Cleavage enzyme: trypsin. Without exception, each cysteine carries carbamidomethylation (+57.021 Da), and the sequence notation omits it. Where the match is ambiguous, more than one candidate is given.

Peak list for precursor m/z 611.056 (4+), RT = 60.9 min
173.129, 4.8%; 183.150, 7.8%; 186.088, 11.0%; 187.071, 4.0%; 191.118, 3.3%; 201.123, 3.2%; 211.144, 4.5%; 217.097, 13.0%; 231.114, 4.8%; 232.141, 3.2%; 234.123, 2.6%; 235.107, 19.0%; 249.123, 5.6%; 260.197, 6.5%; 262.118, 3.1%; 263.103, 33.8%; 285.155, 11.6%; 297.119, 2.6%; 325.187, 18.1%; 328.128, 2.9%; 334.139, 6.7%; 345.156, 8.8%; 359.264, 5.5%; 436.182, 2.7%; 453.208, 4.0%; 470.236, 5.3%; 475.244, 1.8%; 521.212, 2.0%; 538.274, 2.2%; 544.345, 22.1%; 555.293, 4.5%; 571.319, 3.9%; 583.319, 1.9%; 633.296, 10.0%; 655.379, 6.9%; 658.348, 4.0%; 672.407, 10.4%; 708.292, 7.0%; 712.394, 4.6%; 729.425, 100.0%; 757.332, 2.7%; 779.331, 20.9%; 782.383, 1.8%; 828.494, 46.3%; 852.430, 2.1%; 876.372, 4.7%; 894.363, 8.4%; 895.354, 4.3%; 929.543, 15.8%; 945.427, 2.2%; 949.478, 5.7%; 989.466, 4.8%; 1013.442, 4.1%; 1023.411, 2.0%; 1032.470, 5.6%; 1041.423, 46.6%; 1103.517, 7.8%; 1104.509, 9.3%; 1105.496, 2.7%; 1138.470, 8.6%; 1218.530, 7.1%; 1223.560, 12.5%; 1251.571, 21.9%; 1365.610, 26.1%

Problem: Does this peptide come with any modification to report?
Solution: No modification to report.

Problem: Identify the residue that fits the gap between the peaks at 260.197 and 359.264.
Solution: The observed gap, 99.067, agrees with the residue mass of valine (V), 99.068.

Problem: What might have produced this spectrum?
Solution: FDASYDRGEPLNFTVGQGQVIK
Confidence: confident
Competing matches: -

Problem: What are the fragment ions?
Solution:
m/z 173.129: internal-TV-CO
m/z 183.150: internal-PL-CO
m/z 186.088: internal-GQ
m/z 187.071: internal-DA
m/z 201.123: internal-TV
m/z 211.144: internal-PL
m/z 231.114: internal-FT-H2O
m/z 234.123: internal-NF-CO
m/z 235.107: a_2
m/z 249.123: internal-FT
m/z 260.197: y_2
m/z 262.118: internal-NF
m/z 263.103: b_2
m/z 285.155: internal-VGQ
m/z 325.187: internal-PLN
m/z 334.139: b_3
m/z 359.264: y_3
m/z 521.212: b_9^2
m/z 544.345: y_5
m/z 655.379: y_6-NH3
m/z 672.407: y_6
m/z 712.394: y_7-NH3
m/z 729.425: y_7
m/z 828.494: y_8
m/z 894.363: b_8-H2O
m/z 895.354: b_8-NH3
m/z 929.543: y_9
m/z 1023.411: b_9-H2O
m/z 1041.423: b_9
m/z 1138.470: b_10
m/z 1251.571: b_11
m/z 1365.610: b_12

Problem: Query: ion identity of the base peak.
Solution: At m/z 729.425 the ion is y_7, which denotes the last 7 residues (GQGQVIK), charge 1+.

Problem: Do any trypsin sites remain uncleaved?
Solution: Missed after R7; count 1.

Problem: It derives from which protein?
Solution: peptidylprolyl isomerase (SMACR_04446, A0A8S8ZUN0), residues 99 to 120.